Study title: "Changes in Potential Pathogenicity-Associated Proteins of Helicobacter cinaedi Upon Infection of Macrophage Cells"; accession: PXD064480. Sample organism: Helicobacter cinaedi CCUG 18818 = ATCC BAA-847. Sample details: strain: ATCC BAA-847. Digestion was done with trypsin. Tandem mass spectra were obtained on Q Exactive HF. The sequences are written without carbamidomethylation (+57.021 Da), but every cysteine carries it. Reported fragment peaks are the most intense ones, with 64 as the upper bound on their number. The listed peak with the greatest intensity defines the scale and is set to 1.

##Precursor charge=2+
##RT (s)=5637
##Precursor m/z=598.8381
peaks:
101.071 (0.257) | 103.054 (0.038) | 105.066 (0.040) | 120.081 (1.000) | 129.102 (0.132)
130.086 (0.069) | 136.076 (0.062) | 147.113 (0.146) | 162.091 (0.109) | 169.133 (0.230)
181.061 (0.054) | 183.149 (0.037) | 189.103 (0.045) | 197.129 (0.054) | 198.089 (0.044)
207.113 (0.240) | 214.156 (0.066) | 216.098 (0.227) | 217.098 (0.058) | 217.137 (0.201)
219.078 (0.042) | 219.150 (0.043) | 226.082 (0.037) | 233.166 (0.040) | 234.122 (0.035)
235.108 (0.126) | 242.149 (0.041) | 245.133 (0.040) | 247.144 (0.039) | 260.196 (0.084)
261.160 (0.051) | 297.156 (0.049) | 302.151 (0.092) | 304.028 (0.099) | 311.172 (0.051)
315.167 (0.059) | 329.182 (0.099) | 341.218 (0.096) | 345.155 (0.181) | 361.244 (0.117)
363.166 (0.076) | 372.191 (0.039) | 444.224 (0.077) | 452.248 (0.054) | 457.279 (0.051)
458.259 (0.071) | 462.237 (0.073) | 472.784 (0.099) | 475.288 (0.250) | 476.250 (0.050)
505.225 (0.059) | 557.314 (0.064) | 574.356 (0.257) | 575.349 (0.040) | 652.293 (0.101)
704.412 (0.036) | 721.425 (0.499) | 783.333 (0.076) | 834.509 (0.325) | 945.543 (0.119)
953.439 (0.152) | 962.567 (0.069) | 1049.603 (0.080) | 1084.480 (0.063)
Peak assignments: 101.07 (imm Q), 120.08 (imm F), 129.10 (y1-H2O), 130.09 (y1-NH3), 147.11 (y1), 198.09 (internal SQ-H2O), 207.11 (a2), 214.16 (internal QL-CO), 216.10 (internal SQ), 217.10 (b2-H2O), 219.15 (internal FV-CO), 233.17 (internal LF-CO), 235.11 (b2), 242.15 (internal QL), 247.14 (internal FV), 260.20 (y2), 261.16 (internal LF), 297.16 (internal VNT-H2O), 311.17 (internal SQL-H2O), 315.17 (internal VNT), 329.18 (internal SQL), 345.16 (b3-H2O), 361.24 (y3), 363.17 (b3), 457.28 (y4-H2O), 458.26 (y4-NH3), 462.24 (internal FVNT), 472.78 (y8-H2O²⁺), 475.29 (y4), 476.25 (b4), 574.36 (y5), 721.43 (y6), 834.51 (y7), 945.54 (y8-NH3), 962.57 (y8), 1049.60 (y9)
Ranking:
#1 FSQLFVNTLK, 99%
PTMs: none
Theoretical neutral mass: 1195.6601 Da
Precursor error: +1.3 ppm
Bond coverage: 9 of 9
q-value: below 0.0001
Apparently also in the isolation window: IMGLMFNEDK, 2+, precursor 599.29. Ions: 245.13 (b2), 302.15 (b3), 505.23 (y4), 652.29 (y5), 783.33 (y6), 953.44 (y8), 1084.48 (y9)